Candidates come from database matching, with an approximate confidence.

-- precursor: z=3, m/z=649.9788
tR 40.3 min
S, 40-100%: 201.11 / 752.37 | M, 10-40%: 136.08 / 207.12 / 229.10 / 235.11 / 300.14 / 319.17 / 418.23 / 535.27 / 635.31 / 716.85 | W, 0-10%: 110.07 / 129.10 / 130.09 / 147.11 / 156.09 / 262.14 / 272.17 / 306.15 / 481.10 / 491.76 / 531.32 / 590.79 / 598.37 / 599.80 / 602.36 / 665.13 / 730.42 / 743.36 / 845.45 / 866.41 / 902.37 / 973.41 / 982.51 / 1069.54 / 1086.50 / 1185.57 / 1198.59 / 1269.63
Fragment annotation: [(110.07, "Imm-H"), (129.10, "y1-H2O"), (130.09, "y1-NH3"), (136.08, "Imm-Y"), (147.11, "y1"), (201.11, "y4-NH3++"), (207.12, "internal-AY-CO"), (235.11, "internal-AY"), (262.14, "y2"), (306.15, "internal-AYA"), (319.17, "y3"), (418.23, "y4"), (491.76, "y9++"), (531.32, "y5"), (535.27, "y10++"), (590.79, "y11-H2O++"), (599.80, "y11++"), (602.36, "y6"), (635.31, "y12++"), (716.85, "y13++"), (730.42, "y7"), (743.36, "y14-H2O++"), (752.37, "y14++"), (845.45, "y8"), (982.51, "y9"), (1069.54, "y10"), (1198.59, "y11"), (1269.63, "y12")]
Proposed peptide: (+43.01)-KC(+57.02)IAYAESHDQALVGDK (0.90)
Mods: carbamylation on the N-terminus and carbamidomethylation on C2
Chemical formula: C82H130N24O29S
Monoisotopic mass: 1946.9156 Da
Observed mass: 1946.915 Da

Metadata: Sample origin: Homo sapiens. Fragmentation mode: HCD.